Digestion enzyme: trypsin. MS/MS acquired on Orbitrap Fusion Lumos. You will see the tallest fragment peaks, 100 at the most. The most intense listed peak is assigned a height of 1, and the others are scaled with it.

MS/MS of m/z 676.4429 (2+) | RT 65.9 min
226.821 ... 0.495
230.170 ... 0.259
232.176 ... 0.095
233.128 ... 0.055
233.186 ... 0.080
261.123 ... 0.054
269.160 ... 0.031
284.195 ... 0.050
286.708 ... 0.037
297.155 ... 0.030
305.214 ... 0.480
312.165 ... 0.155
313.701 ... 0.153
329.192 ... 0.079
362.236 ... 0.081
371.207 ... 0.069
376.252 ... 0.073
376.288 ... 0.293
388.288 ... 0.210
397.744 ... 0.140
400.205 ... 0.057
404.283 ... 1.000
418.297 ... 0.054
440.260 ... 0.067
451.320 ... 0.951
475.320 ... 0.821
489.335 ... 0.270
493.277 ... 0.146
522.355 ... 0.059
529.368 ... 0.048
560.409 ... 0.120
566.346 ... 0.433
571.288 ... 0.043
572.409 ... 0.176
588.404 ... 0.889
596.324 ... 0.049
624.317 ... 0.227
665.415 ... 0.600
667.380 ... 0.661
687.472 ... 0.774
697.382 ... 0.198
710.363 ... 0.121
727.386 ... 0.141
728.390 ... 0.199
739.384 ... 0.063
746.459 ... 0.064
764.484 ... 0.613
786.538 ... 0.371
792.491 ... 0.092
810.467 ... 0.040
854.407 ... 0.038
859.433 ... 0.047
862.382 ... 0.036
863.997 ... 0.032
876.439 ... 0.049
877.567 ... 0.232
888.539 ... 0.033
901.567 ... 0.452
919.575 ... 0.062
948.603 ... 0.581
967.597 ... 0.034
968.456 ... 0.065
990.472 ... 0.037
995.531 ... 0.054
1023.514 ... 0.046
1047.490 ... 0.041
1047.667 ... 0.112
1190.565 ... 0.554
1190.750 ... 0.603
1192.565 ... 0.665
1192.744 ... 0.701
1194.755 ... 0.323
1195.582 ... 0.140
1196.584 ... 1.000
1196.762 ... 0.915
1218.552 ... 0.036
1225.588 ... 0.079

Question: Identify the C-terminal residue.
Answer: K (lysine).

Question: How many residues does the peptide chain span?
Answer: Peptide length = 7 residues.

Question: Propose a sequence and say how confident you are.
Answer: [+304.2071]-VAIVVDK[+304.2071] (0.99)

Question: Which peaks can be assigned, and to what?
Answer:
284.20: internal AIV
305.21: whole tag
376.29: a1
404.28: b1
451.32: y1
475.32: b2
560.41: a3
566.35: y2
588.40: b3
665.42: y3
687.47: b4
764.48: y4
786.54: b5
877.57: y5
901.57: b6
948.60: y6

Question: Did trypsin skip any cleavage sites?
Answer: None.

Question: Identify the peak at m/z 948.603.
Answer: At m/z 948.603: y6, corresponding to the last 6 residues (AIVVDK), charge 1+.

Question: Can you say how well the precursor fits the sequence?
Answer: Calc. m/z 676.4439, error -1.4 ppm.